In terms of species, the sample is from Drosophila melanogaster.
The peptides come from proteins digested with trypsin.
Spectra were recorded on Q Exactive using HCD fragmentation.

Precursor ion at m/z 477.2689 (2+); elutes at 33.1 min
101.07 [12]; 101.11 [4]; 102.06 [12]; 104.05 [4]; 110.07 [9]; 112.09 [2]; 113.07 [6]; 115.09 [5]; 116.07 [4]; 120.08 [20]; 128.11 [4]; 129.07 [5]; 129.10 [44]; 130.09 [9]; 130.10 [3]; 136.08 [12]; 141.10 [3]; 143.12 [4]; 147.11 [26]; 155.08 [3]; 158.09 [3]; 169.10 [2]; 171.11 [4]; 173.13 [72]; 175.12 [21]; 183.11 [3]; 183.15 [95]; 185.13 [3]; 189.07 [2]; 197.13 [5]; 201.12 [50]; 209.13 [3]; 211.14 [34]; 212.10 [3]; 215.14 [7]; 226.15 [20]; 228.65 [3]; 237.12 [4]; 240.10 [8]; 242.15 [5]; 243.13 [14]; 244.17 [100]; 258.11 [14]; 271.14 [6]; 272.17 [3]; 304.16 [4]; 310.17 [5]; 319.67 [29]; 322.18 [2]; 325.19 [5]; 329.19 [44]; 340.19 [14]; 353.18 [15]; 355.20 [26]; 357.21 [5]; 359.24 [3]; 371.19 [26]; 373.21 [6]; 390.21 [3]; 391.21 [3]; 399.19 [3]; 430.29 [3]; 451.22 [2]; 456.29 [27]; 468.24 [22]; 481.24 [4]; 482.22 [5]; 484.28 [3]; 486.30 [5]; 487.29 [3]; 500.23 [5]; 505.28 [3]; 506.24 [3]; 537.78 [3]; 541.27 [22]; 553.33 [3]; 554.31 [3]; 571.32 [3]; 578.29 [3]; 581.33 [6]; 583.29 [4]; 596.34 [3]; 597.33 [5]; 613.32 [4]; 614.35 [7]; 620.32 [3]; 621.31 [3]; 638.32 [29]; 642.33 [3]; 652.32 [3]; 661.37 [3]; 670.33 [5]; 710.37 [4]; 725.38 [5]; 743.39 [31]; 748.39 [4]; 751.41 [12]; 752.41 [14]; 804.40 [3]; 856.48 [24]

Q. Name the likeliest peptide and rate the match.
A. PLEQIEPK
Estimated probability: 0.99

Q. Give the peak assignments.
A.
- 147.11: y1
- 244.17: y2
- 373.21: y3
- 486.30: y4
- 614.35: y5
- 743.39: y6
- 856.48: y7
- 211.14: b2
- 340.19: b3
- 468.24: b4
- 581.33: b5
- 710.37: b6
- 129.10: y1-18
- 130.09: y1-17
- 226.15: y2-18
- 355.20: y3-18
- 596.34: y5-18
- 725.38: y6-18
- 322.18: b3-18
- 451.22: b4-17
- 183.15: a2
- 553.33: a5
- 353.18: internal LEQ-18
- 371.19: internal LEQ
- 484.28: internal LEQI
- 500.23: internal EQIE
- 101.07: Q immonium
- 101.11: K immonium
- 102.06: E immonium

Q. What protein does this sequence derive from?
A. Small ribosomal subunit protein uS9 (RpS16, Q9W237), residues 40 to 47.

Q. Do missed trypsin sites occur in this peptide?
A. Zero missed sites.

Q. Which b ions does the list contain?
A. b2, b3, b4, b5 and b6.